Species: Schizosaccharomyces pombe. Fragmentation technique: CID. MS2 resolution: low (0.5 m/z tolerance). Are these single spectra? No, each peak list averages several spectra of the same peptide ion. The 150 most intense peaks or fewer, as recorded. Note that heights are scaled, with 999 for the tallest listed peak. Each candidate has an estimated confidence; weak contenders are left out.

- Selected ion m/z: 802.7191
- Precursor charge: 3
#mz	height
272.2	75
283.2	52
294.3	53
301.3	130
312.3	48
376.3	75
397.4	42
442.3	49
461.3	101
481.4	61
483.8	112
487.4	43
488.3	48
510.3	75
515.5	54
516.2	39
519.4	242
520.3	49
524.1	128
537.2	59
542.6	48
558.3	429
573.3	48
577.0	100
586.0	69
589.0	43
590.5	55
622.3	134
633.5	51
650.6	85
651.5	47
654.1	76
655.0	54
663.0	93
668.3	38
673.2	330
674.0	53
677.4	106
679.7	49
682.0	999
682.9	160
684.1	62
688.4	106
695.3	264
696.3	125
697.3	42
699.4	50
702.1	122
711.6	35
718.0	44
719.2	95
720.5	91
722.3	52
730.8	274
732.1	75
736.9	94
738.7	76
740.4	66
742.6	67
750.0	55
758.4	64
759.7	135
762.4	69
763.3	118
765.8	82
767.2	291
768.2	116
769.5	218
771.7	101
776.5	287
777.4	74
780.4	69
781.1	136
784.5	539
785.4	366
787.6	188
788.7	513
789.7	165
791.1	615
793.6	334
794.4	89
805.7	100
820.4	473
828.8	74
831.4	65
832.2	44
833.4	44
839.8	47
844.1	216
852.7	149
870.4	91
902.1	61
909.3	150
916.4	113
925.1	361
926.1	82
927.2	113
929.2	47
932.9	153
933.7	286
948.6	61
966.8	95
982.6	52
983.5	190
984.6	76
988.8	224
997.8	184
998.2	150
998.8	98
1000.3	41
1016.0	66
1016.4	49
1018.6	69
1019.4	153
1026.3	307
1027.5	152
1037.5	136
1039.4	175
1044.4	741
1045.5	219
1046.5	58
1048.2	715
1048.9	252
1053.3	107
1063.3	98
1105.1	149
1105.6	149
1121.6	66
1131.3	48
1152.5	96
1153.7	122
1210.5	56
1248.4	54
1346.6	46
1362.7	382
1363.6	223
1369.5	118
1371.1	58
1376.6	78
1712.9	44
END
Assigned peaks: y3 301.3, y4 461.3, y5 558.3, y6 695.3, y8 909.3, y9 2+ 483.8, y10 1037.5, y10 2+ 519.4, y11 1152.5, y11 2+ 577.0, y12 2+ 633.5, y13 1362.7, y13 2+ 682.0, y16 2+ 788.7, y18 2+ 932.9, y19 2+ 997.8, y20 2+ 1048.2, y21 3+ 736.9, b3 312.3, b7 831.4, b10 1044.4, b13 1369.5, b18 2+ 925.1, y3-H2O 283.2, y6-H2O 677.4, y17-H2O 2+ 844.1, b8-H2O 870.4, b16-H2O 2+ 791.1, y6 13C 696.3, b10 13C 1045.5, y13 13C 1363.6
Potential peptides:
- TPLTEC(+57.02)EGGVPLDAGTLHPC(+57.02)PGK 0.99
PTMs: carbamidomethylation on C6 and carbamidomethylation on C20
Theoretical neutral mass: 2405.1355 Da
Matched intensity: 40%
Bonds covered: 15 of 22
Protein's organism: Schizosaccharomyces pombe